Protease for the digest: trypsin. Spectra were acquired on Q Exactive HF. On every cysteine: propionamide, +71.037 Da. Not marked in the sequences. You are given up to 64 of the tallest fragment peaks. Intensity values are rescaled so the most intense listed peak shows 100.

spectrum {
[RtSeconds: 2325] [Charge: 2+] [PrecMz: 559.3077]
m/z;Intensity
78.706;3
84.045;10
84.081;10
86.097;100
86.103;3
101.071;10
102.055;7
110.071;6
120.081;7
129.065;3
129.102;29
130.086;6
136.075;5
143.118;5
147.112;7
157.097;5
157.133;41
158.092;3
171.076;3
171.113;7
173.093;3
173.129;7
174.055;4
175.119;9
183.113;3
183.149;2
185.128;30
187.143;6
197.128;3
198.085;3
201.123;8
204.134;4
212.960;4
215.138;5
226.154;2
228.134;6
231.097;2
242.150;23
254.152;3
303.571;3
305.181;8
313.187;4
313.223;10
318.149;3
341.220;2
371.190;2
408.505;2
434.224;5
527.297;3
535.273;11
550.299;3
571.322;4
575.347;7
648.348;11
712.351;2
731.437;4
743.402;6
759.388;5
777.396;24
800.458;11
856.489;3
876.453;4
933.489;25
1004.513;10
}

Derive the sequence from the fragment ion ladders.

Taking the precursor at m/z 559.3077 with its charge of 2+, we get a neutral mass of 1116.601 Da.

With water plus a proton (19.018) as the starting point, the y ladder from the C-terminus reads:
y1 147.112: +128.094 = K
y2 204.134: +57.022 = G
y3 305.181: +101.047 = T
y4 434.224: +129.043 = E
y5 535.273: +101.049 = T
y6 648.348: +113.075 = L/I
y7 777.396: +129.048 = E
y? 933.489: +156.093 = perhaps R, or G + V (order unknown)
y? 1004.513: +71.024 = A
From: last y ion; to: whole peptide (MH+); difference: 113.10 = L/I

b ladder as read from the N-terminus, with a proton (1.007) as the base:
b2 185.128: +184.121 = perhaps A + L/I (order unknown)
b3 242.150: +57.022 = G
b4 341.220: +99.070 = V

This spectrum was matched to LAGVELTETGK, which has a computed mass of 1116.603 Da. The steps do not tell L from I, so the letters chosen there are not shown by the ladders.

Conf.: almost certain
What each peak is: 84.045 is immonium E-H2O, 84.081 is immonium K-NH3, 86.097 is immonium L/I, 101.071 is internal AG-CO, 102.055 is immonium E, 129.065 is internal AG, 129.102 is y1-H2O, 130.086 is y1-NH3, 147.112 is y1, 157.097 is internal GV, 157.133 is a2, 185.128 is b2, 187.143 is internal LT-CO, 197.128 is internal LT-H2O, 204.134 is y2, 215.138 is internal LT, 228.134 is internal AGV, 231.097 is internal TE, 242.150 is b3, 305.181 is y3, 313.223 is a4, 341.220 is b4, 434.224 is y4, 535.273 is y5, 550.299 is p-H2O++, 648.348 is y6, 759.388 is y7-H2O, 777.396 is y7, 933.489 is y9, 1004.513 is y10